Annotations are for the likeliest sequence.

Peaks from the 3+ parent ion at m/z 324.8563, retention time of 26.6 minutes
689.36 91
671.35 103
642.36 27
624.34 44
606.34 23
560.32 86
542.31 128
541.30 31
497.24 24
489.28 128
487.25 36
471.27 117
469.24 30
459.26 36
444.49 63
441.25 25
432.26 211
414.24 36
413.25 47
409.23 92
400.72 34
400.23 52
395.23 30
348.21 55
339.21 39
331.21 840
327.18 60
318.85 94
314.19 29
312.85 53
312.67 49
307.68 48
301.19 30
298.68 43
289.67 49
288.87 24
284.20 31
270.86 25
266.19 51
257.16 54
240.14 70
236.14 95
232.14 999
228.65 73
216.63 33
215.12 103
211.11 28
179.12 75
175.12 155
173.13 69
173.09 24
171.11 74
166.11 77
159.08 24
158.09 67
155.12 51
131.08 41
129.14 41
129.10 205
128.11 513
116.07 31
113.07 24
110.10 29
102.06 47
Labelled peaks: 175.12 is y1, 232.14 is y2, 331.21 is y3, 166.11 is y3^2, 432.26 is y4, 216.63 is y4^2, 489.28 is y5, 560.32 is y6, 689.36 is y7, 409.23 is y8^2, 284.20 is b2, 413.25 is b3, 541.30 is b5, 158.09 is y1-17, 215.12 is y2-17, 314.19 is y3-17, 414.24 is y4-18, 471.27 is y5-18, 236.14 is y5-18^2, 542.31 is y6-18, 671.35 is y7-18, 400.23 is y8-18^2, 400.72 is y8-17^2, 266.19 is b2-18, 395.23 is b3-18, 624.34 is b6-18, 312.67 is b6-18^2, 128.11 is a1, 318.85 is prec-18^3, 131.08 is int GT-28, 159.08 is int GT, 102.06 is immonium E
Call: (ac)-LKEAGTVGR
P(correct): 99%
Not ruled out: none close
Molecular formula: C41H73N13O14 | Calculated mass: 971.5400 Da | Intensity explained: 74% | Cleavages seen: 8 of 8 | Organism: Homo sapiens | Precursor neutral mass: 971.547 Da | Stretches of unproven order: none

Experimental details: Species sampled: Homo sapiens. For digestion, trypsin was used. Fragmentation was done with HCD.